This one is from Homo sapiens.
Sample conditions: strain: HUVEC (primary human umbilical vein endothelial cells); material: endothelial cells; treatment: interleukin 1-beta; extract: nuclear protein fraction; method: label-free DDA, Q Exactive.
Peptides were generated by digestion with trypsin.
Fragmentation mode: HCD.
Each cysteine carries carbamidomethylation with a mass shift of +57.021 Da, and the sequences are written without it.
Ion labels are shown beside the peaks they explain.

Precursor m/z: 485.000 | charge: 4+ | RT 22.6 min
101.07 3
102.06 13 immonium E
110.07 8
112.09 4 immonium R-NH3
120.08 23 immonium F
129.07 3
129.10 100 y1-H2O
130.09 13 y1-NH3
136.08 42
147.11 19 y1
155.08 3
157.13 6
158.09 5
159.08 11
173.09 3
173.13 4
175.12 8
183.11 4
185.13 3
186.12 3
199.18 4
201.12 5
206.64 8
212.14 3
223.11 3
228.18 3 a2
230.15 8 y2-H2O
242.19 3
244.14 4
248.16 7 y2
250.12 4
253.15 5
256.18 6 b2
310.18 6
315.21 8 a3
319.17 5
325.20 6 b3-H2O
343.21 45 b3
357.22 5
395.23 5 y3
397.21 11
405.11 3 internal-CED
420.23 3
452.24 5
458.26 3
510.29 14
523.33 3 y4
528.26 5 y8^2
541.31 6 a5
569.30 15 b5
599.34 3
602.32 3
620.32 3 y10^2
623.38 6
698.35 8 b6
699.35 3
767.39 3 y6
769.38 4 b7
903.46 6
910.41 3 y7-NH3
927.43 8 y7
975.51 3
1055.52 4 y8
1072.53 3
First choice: RVSPEEAIKCEDKFTK (confidence 0.99)
PTMs: only the fixed ones
Calculated mass: 1935.9724 Da
Share of listed intensity explained: 59%
Protein match: Eukaryotic translation initiation factor 2 subunit 1 (EIF2S1, P05198)
Residues: 89-104
Measured neutral mass: 1935.971 Da
Order not fixed by the main ion series: R1-V2, P4-E5, E11-D12